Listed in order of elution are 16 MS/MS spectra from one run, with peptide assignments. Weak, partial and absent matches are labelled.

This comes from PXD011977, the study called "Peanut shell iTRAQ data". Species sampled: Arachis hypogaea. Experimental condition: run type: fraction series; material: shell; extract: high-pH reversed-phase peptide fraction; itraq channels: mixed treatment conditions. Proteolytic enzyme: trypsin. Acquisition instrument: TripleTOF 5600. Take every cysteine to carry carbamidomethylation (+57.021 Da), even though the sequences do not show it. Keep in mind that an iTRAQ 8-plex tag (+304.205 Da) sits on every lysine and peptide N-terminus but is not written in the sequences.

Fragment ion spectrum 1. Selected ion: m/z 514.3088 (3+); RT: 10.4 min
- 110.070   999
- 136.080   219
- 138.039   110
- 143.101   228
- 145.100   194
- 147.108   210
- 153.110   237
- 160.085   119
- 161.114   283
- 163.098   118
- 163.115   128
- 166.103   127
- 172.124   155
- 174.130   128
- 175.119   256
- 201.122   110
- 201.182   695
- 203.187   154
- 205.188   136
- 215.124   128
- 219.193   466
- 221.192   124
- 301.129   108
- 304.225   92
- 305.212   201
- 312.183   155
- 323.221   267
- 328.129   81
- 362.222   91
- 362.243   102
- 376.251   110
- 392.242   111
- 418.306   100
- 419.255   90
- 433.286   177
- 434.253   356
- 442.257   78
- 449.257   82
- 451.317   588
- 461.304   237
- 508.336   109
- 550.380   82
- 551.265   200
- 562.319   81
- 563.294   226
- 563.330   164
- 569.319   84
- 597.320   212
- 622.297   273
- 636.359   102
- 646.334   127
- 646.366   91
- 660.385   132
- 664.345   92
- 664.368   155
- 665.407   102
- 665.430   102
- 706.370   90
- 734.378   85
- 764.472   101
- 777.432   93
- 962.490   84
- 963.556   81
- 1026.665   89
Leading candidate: SGNTIVDVK (fairly confident, 90%)
Mods: only the fixed ones
Elemental formula: C53[13C]14H117N17[15N]2O21
Monoisotopic mass: 1539.9082 Da
Measured neutral mass: 1539.905 Da
Fragment matches: {"305.21": "cleaved tag", "392.24": "b1", "449.26": "b2", "451.32": "y1", "550.38": "y2", "563.29": "b3", "636.36": "a4", "646.33": "b4-H2O", "664.35": "b4", "665.41": "y3", "764.47": "y4", "777.43": "b5"}

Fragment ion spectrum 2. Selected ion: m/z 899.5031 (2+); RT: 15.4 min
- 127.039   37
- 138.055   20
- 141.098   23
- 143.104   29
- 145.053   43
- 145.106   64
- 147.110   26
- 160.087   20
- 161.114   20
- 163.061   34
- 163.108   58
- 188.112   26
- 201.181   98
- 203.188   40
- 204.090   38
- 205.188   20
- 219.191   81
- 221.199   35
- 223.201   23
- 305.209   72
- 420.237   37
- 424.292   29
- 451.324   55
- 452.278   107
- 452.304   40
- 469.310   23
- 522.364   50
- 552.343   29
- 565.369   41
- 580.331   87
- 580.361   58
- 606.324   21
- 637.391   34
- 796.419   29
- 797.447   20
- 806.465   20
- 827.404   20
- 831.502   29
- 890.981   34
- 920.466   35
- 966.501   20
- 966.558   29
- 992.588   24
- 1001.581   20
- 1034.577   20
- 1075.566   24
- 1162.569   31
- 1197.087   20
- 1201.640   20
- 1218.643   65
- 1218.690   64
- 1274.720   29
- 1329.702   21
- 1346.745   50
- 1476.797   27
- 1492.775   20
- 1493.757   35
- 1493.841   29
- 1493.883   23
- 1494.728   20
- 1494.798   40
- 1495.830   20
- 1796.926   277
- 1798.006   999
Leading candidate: FQPENLEANK (confident, 99%)
Mods: only the fixed ones
Elemental formula: C66[13C]14H128N20[15N]2O24
Monoisotopic mass: 1796.9882 Da
Measured neutral mass: 1796.992 Da
Fragment matches: {"424.29": "a1", "451.32": "y1", "452.28": "b1", "552.34": "a2", "565.37": "y2", "580.33": "b2", "890.98": "p-NH3 2+", "920.47": "b5", "992.59": "y6", "1201.64": "y8-NH3", "1218.64": "y8", "1329.70": "y9-NH3", "1346.75": "y9", "1798.01": "p"}

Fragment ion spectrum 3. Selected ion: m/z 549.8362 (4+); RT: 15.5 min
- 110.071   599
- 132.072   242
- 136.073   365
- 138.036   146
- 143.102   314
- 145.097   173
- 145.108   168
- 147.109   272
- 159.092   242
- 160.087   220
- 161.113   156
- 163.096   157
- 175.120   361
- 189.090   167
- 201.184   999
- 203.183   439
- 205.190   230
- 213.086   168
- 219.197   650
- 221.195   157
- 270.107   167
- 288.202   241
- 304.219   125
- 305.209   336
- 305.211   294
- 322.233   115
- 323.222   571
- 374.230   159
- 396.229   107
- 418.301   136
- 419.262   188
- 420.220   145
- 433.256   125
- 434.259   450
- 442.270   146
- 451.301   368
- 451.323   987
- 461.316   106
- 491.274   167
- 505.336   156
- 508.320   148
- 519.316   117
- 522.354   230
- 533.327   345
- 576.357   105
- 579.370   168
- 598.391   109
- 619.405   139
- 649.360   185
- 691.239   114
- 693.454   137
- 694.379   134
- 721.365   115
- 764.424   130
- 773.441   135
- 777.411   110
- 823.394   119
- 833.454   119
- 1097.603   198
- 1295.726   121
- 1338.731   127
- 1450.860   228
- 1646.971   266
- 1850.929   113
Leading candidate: EGIKDEGLVVPK (tentative, 45%) or EGLKDEGLVVPK (tentative, 45%)
Measured neutral mass: 2195.316 Da
Fragment matches (first sequence): {"434.26": "b1", "451.32": "y1", "491.27": "b2", "576.36": "b5 2+", "1450.86": "b8"}

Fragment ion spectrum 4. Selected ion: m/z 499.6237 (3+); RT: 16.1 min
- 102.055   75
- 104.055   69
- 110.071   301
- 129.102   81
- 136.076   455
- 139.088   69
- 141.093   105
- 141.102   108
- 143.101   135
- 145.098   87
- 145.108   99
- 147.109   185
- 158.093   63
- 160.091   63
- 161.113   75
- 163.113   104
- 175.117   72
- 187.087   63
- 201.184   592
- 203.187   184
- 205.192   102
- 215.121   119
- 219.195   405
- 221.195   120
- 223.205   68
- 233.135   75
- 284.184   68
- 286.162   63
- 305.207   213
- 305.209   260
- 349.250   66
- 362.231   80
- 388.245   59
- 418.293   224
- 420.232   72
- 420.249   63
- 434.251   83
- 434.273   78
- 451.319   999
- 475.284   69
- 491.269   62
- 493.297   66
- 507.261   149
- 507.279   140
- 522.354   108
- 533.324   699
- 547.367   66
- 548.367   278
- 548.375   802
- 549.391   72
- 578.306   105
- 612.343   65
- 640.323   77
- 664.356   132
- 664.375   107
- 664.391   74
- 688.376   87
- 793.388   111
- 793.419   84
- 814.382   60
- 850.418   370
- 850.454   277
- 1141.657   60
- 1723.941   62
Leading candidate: LDMEGVPK (confident, 99%)
Mods: only the fixed ones
Elemental formula: C52[13C]14H113N15[15N]2O19S
Monoisotopic mass: 1495.8530 Da
Measured neutral mass: 1495.849 Da
Fragment matches: {"102.06": "E immonium", "104.06": "M immonium", "305.21": "cleaved tag", "418.29": "b1", "451.32": "y1", "533.32": "b2", "548.37": "y2", "664.36": "b3", "793.42": "b4", "850.42": "b5"}

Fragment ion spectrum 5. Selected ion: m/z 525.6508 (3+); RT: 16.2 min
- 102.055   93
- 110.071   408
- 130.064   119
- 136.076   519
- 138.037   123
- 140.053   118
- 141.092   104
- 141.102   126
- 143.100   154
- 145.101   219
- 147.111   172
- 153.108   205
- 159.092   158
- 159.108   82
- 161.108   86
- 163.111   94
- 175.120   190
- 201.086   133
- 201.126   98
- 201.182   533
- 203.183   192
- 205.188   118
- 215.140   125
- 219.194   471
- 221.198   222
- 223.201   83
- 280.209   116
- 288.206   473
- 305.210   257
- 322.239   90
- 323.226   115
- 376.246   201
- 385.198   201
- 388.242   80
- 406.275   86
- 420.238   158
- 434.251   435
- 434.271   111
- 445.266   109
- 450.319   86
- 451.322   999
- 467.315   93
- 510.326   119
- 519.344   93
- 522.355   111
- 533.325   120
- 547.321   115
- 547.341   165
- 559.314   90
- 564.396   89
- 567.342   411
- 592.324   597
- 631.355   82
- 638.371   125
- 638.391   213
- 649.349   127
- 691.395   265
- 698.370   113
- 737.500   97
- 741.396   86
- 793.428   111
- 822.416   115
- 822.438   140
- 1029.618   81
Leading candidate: EIYTAELK (fairly confident, 90%)
Mods: only the fixed ones
Elemental formula: C58[13C]14H119N15[15N]2O21
Monoisotopic mass: 1573.9177 Da
Measured neutral mass: 1573.931 Da
Fragment matches: {"102.06": "E immonium", "136.08": "Y immonium", "434.25": "b1", "451.32": "y1", "519.34": "a2", "547.34": "b2", "564.40": "y2", "793.43": "b4-H2O"}

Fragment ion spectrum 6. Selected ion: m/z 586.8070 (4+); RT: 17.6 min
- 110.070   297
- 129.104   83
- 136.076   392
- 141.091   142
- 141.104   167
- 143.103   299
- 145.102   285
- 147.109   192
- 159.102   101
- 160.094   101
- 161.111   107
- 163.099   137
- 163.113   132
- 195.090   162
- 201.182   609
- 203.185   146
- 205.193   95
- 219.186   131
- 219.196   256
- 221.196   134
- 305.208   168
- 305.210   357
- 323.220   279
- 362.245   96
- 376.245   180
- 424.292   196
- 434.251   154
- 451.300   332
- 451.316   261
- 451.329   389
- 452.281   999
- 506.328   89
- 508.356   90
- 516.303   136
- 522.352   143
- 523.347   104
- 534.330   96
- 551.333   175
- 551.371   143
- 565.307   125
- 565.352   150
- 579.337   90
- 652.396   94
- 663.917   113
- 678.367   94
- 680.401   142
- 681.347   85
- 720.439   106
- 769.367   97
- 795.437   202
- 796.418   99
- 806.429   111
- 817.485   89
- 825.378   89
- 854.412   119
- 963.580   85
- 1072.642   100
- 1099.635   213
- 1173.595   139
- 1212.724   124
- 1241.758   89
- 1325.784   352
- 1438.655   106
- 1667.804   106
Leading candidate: FVENDDYGHGVELNK (confident, 99%)
Mods: only the fixed ones
Elemental formula: C90[13C]14H158N26[15N]2O33
Monoisotopic mass: 2343.1956 Da
Measured neutral mass: 2343.199 Da
Fragment matches: {"110.07": "H immonium", "136.08": "Y immonium", "424.29": "a1", "451.32": "y1", "452.28": "b1", "523.35": "a2", "565.35": "y2", "579.34": "y8 2+", "652.40": "a3", "680.40": "b3", "769.37": "b11 2+", "825.38": "b12-NH3 2+", "963.58": "y6", "1438.66": "b10"}

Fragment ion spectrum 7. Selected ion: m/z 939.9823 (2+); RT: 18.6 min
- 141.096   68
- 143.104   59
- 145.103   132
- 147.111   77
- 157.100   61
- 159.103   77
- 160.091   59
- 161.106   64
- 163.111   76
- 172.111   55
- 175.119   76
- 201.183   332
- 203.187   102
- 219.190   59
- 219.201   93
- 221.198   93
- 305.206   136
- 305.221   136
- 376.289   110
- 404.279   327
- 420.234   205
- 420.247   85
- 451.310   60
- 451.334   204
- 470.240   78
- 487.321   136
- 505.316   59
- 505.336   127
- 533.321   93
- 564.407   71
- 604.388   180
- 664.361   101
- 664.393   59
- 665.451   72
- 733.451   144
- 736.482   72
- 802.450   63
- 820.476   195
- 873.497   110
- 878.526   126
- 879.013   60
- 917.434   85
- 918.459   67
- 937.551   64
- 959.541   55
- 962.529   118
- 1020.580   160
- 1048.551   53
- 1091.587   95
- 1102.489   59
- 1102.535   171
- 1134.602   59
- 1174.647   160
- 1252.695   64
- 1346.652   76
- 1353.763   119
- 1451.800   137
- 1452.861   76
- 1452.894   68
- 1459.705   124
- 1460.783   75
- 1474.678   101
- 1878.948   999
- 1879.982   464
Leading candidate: DLMIGQPSGSEIGDR (fairly confident, 90%)
Mods: only the fixed ones
Elemental formula: C71[13C]7H131N22[15N]O28S
Monoisotopic mass: 1877.9460 Da
Measured neutral mass: 1877.950 Da
Fragment matches: {"175.12": "y1", "420.23": "b1", "505.34": "a2", "533.32": "b2", "664.36": "b3", "917.43": "y9", "962.53": "b6", "1346.65": "y13", "1459.71": "y14", "1878.95": "p"}

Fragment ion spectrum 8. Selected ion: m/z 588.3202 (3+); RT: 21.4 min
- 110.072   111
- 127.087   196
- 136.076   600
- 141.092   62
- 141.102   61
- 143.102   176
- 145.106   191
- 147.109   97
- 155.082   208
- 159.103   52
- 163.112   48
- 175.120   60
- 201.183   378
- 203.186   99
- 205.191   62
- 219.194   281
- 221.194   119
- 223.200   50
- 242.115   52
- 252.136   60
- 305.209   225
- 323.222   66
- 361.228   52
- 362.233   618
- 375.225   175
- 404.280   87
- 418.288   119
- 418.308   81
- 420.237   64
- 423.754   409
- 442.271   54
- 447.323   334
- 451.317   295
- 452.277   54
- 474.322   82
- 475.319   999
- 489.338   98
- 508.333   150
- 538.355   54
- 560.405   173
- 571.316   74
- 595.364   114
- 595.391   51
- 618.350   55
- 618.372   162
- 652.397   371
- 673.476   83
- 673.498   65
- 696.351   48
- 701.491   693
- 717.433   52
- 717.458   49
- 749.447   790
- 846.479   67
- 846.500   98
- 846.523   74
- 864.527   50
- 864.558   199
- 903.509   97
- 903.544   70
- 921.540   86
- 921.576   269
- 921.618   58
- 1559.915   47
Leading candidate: IAEVADTSTPEGLR (fairly confident, 90%)
Mods: only the fixed ones
Elemental formula: C68[13C]7H127N20[15N]O27
Monoisotopic mass: 1761.9415 Da
Measured neutral mass: 1761.939 Da
Fragment matches: {"175.12": "y1", "305.21": "cleaved tag", "489.34": "b2", "571.32": "y5", "618.37": "b3", "717.43": "b4", "903.51": "b6"}

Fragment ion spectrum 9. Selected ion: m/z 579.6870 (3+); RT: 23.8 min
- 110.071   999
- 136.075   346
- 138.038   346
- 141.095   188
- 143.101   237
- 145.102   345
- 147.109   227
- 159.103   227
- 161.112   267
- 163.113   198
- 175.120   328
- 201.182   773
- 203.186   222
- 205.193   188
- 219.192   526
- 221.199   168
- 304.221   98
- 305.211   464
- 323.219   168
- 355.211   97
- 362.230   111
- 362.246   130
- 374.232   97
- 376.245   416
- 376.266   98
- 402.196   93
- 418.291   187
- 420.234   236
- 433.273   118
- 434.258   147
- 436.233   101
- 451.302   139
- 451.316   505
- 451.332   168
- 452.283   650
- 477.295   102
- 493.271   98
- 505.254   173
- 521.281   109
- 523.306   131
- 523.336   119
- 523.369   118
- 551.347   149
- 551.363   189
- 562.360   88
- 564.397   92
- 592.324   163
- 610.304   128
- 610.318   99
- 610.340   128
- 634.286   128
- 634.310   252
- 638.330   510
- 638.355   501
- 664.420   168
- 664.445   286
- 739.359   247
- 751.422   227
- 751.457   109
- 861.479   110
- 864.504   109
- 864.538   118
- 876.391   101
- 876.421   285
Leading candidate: FVLVISGHEK (fairly confident, 95%)
Mods: only the fixed ones
Elemental formula: C67[13C]14H133N19[15N]2O20
Monoisotopic mass: 1736.0446 Da
Measured neutral mass: 1736.039 Da
Fragment matches: {"110.07": "H immonium", "305.21": "cleaved tag", "451.32": "y1", "452.28": "b1", "551.35": "b2", "562.36": "y2-H2O", "664.45": "b3", "861.48": "y5"}

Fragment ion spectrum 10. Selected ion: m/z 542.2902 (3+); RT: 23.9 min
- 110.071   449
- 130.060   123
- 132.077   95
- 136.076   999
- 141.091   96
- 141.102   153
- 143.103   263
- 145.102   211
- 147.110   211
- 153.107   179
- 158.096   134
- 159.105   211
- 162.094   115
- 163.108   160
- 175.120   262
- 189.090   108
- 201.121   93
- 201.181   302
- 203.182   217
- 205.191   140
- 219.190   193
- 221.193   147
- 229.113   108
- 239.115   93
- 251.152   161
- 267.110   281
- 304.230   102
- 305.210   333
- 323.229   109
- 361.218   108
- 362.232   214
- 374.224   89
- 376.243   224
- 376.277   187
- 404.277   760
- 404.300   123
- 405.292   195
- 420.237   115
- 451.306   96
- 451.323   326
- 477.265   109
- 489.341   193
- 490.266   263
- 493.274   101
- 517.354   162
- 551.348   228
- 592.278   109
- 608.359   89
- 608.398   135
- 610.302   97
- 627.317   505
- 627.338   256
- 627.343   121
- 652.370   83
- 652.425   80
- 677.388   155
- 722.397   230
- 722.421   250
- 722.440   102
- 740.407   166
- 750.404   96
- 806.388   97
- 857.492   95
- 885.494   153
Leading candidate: VFGNYLHEVSR (fairly confident, 90%)
Mods: only the fixed ones
Elemental formula: C67[13C]7H113N20[15N]O20
Monoisotopic mass: 1623.8676 Da
Measured neutral mass: 1623.849 Da
Fragment matches: {"110.07": "H immonium", "136.08": "Y immonium", "158.10": "y1-NH3", "175.12": "y1", "361.22": "y3", "404.28": "b1", "490.27": "y4", "551.35": "b2", "608.36": "b3", "610.30": "y5-NH3", "627.32": "y5", "722.40": "y6-H2O", "722.42": "b4", "740.41": "y6", "885.49": "b5"}

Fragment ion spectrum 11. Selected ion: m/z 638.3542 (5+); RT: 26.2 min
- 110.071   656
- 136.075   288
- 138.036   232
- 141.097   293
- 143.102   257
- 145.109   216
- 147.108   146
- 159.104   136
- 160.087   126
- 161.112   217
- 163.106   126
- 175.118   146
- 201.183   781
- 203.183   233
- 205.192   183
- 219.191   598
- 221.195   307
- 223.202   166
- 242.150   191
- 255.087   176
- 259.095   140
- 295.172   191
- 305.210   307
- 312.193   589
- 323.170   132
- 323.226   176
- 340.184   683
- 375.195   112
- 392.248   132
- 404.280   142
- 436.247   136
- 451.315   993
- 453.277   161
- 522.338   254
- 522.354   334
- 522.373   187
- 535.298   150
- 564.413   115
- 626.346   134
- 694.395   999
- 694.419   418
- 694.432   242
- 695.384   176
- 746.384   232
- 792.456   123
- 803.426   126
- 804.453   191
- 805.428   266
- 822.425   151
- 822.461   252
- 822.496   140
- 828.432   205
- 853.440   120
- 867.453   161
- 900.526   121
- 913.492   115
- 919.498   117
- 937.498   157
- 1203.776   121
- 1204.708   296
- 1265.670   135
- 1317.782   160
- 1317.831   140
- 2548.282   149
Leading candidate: TECVRPFAPELEHICGRPLGLK (fairly confident, 90%)
Mods: only the fixed ones
Elemental formula: C127[13C]14H231N39[15N]2O38S2
Monoisotopic mass: 3186.7256 Da
Measured neutral mass: 3186.735 Da
Fragment matches: {"110.07": "H immonium", "451.32": "y1", "535.30": "b2", "564.41": "y2", "746.38": "b10 2+", "792.46": "y11 2+", "867.45": "b12 2+", "1204.71": "y8", "1265.67": "b8", "1317.78": "y9"}

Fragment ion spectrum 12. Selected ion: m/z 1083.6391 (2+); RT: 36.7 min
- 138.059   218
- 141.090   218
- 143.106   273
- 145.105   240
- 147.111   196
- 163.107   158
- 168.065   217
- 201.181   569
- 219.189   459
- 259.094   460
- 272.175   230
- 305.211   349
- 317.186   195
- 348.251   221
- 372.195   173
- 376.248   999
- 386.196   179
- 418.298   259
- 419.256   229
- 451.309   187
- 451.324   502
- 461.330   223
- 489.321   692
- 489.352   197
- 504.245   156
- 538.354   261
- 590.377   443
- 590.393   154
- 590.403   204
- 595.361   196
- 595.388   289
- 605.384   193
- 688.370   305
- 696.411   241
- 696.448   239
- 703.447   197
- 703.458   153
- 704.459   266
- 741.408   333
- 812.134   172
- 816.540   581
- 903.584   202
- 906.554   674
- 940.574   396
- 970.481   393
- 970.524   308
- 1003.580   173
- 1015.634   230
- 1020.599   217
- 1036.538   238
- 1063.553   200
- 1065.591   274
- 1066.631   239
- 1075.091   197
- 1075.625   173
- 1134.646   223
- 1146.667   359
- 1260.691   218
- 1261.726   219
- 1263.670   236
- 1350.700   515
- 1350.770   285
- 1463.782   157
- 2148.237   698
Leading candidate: AITILSENNPLTGSK (confident, 99%)
Mods: only the fixed ones
Elemental formula: C81[13C]14H164N24[15N]2O30
Monoisotopic mass: 2165.2517 Da
Measured neutral mass: 2165.264 Da
Fragment matches: {"305.21": "cleaved tag", "348.25": "a1", "376.25": "b1", "451.32": "y1", "461.33": "a2", "489.32": "b2", "538.35": "y2", "590.38": "b3", "595.36": "y3", "696.41": "y4", "703.46": "b4", "816.54": "b5", "903.58": "b6", "906.55": "y6", "1003.58": "y7-NH3", "1020.60": "y7", "1075.09": "p-NH3 2+", "1134.65": "y8", "1146.67": "b8", "1260.69": "b9", "1263.67": "y9", "1350.70": "y10", "1463.78": "y11"}

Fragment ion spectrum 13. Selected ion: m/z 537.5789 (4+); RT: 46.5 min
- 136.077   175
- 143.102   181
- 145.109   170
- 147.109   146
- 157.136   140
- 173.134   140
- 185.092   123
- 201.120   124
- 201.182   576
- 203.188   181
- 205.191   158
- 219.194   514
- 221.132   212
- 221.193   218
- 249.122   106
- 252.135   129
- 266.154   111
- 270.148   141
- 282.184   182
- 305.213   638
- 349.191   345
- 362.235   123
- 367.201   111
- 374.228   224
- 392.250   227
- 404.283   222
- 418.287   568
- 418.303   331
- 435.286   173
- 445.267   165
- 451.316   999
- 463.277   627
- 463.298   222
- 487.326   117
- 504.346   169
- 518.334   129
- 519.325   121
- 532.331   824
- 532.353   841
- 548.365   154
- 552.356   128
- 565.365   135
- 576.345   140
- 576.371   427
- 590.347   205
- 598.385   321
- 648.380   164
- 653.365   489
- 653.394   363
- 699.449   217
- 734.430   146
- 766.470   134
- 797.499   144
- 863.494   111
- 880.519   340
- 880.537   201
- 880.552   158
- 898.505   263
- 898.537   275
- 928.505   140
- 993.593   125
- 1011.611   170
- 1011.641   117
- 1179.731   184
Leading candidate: LNPPATIVSIALDSK (confident, 99%)
Mods: only the fixed ones
Elemental formula: C83[13C]14H167N23[15N]2O28
Monoisotopic mass: 2146.2823 Da
Measured neutral mass: 2146.286 Da
Fragment matches: {"305.21": "cleaved tag", "418.30": "b1", "451.32": "y1", "504.35": "a2", "532.33": "b2", "653.37": "y3", "766.47": "y4", "880.52": "b6-H2O", "898.54": "b6", "993.59": "b7-H2O", "1011.61": "b7"}

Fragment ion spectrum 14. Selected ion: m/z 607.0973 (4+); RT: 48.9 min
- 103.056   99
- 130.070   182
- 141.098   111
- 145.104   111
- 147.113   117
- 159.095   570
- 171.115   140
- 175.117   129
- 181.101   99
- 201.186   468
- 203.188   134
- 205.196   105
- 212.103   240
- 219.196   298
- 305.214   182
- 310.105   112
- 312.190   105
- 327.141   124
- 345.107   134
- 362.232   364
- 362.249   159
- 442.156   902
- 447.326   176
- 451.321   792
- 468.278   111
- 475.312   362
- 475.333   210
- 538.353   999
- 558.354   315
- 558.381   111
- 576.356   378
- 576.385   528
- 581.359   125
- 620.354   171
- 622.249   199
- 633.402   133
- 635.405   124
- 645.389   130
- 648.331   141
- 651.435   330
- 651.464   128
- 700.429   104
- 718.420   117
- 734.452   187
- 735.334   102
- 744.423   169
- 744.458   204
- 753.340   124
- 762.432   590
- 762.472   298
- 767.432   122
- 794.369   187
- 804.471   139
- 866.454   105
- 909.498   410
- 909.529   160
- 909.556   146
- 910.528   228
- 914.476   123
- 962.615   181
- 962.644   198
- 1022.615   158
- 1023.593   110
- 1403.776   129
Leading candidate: GLTWFIPNDDPTLISK (confident, 99%)
Mods: only the fixed ones
Elemental formula: C99[13C]14H177N25[15N]2O31
Monoisotopic mass: 2424.3514 Da
Measured neutral mass: 2424.360 Da
Fragment matches: {"305.21": "cleaved tag", "312.19": "PTL internal", "362.23": "b1", "442.16": "PNDD internal", "447.33": "a2", "451.32": "y1", "475.31": "b2", "538.35": "y2", "558.35": "b3-H2O", "576.36": "b3", "651.44": "y3", "734.45": "a4", "744.42": "b4-H2O", "762.43": "b4", "909.50": "b5", "962.62": "y6", "1022.62": "b6", "1403.78": "y10"}

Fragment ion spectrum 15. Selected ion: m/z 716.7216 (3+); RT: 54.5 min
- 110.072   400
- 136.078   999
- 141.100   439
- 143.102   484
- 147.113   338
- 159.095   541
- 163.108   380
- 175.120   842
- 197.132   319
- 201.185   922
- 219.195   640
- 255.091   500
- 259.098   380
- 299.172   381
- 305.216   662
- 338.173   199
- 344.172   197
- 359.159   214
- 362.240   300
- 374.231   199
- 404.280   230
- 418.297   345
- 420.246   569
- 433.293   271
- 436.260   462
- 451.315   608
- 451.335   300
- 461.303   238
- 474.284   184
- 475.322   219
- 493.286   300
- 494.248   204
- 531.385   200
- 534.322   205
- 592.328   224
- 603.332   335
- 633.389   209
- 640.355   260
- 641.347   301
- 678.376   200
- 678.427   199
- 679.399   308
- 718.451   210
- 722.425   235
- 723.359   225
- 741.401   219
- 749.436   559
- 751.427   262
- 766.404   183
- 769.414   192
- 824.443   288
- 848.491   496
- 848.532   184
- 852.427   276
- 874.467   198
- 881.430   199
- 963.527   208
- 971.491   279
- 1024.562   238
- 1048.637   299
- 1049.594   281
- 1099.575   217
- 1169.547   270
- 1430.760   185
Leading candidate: MGFTTEESIVAQVLYR (fairly confident, 90%)
Mods: only the fixed ones
Elemental formula: C89[13C]7H154N23[15N]O29S
Monoisotopic mass: 2147.1239 Da
Measured neutral mass: 2147.143 Da
Fragment matches: {"136.08": "Y immonium", "175.12": "y1", "299.17": "VAQ internal", "305.22": "cleaved tag", "436.26": "b1", "493.29": "b2", "640.36": "b3", "741.40": "b4", "749.44": "y6", "824.44": "b5-H2O", "848.49": "y7", "971.49": "b6", "1048.64": "y9", "1169.55": "b8-H2O"}

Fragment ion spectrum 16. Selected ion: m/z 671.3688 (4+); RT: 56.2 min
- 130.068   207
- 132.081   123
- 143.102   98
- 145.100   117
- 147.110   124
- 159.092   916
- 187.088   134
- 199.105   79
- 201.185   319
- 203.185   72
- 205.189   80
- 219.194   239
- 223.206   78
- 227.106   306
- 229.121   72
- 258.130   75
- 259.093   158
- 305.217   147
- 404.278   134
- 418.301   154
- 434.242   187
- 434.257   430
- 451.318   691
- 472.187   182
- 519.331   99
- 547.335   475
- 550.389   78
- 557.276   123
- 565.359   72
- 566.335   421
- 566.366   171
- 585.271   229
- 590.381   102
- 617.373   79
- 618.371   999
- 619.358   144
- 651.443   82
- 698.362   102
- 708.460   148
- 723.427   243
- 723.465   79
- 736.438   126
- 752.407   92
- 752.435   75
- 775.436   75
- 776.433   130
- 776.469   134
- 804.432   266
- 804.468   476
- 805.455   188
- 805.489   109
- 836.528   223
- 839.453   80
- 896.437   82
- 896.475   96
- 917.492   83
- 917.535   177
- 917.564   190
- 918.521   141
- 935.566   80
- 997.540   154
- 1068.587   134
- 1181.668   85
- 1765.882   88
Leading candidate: EIAWIPEMNLLATGSWDK (confident, 99%)
Mods: only the fixed ones
Elemental formula: C109[13C]14H192N28[15N]2O34S
Monoisotopic mass: 2681.4348 Da
Measured neutral mass: 2681.446 Da
Fragment matches: {"159.09": "W immonium", "434.26": "b1", "451.32": "y1", "472.19": "PEMN internal", "547.34": "b2", "566.34": "y2", "585.27": "PEMNL internal", "590.38": "a3", "618.37": "b3", "752.44": "y3", "804.47": "b4", "839.45": "y4", "896.48": "y5", "917.54": "b5", "997.54": "y6", "1181.67": "y8", "1765.88": "y13"}